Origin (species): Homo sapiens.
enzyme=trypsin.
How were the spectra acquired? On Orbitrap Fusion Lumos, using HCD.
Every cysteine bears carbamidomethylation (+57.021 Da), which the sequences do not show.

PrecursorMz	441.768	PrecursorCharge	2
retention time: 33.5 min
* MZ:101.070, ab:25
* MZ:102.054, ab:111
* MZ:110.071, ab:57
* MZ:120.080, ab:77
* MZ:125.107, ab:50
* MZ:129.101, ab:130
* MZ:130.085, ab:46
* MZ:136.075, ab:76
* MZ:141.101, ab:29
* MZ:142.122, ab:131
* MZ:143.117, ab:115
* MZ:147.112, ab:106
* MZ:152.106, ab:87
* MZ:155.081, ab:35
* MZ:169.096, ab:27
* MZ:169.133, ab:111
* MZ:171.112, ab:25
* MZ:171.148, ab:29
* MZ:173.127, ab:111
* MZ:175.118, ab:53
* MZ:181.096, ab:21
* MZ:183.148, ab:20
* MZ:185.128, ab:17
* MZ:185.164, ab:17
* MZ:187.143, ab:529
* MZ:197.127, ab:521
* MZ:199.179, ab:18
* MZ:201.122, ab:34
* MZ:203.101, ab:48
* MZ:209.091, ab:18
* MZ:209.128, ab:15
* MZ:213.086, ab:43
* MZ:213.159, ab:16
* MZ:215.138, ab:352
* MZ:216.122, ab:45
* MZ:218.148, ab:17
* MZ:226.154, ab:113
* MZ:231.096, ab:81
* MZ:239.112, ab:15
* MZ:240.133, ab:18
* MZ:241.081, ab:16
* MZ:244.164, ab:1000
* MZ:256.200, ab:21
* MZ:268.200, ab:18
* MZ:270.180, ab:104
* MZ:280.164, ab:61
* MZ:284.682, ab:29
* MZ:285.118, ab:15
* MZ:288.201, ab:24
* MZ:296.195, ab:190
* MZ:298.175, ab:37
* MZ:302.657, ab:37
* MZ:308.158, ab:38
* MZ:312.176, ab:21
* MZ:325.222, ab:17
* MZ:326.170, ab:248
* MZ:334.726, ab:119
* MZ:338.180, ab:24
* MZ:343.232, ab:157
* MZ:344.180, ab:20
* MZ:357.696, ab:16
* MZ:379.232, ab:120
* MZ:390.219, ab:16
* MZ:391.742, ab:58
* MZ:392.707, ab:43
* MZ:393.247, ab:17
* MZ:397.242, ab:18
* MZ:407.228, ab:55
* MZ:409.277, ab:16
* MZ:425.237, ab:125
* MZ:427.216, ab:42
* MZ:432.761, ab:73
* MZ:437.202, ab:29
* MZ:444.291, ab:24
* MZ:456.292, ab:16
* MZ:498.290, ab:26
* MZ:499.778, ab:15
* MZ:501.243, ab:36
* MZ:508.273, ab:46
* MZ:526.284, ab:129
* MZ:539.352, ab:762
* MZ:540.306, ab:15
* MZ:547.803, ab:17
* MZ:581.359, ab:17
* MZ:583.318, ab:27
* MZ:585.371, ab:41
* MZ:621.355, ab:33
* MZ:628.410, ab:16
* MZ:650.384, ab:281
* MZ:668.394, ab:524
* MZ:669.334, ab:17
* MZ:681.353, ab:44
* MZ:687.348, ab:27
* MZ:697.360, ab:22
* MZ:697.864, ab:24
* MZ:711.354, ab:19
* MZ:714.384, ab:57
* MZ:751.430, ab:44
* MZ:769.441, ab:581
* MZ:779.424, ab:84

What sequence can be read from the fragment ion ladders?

Neutral mass 881.521 Da (precursor m/z 441.768, 2+).

y ions, from the C-terminus, starting at water plus a proton (19.018):
y1 147.112: +128.094 = K
y2 244.164: +97.052 = P
y3 343.232: +99.068 = V
y5 539.352: +196.120 = a gap that may be P + V (this step gives no order)
y6 668.394: +129.042 = E
y7 769.441: +101.047 = T
Interval from the last y ion to the full peptide (MH+): 113.09 = L/I

From a start of one proton (1.007), the b ions read from the N-terminal end:
b2 215.138: +214.131 = a gap that may be L/I + T (this step gives no order)
b3 344.180: +129.042 = E

Combined: LTE{196.120}VPK. These steps give only the mass of each gap. L stands for leucine or isoleucine, which have the same mass.

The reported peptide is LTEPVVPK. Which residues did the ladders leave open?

196.120 Da is PV, whose residues add up to 196.121.
Its calculated mass is 881.522 Da, and the precursor gives 881.521.

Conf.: 0.99
Fragment ions:
102.054 → imm E
129.101 → y1-H2O
130.085 → y1-NH3
147.112 → y1
187.143 → a2
197.127 → b2-H2O
203.101 → internal-TE-CO
213.086 → internal-TE-H2O
215.138 → b2
226.154 → y2-H2O
231.096 → internal-TE
244.164 → y2
270.180 → y5²⁺
296.195 → internal-PVV
325.222 → y3-H2O
326.170 → b3-H2O
343.232 → y3
344.180 → b3
393.247 → internal-PVVP
425.237 → internal-EPVV
427.216 → internal-TEPV
432.761 → precursor-H2O²⁺
539.352 → y5
621.355 → b6-H2O
650.384 → y6-H2O
668.394 → y6
751.430 → y7-H2O
769.441 → y7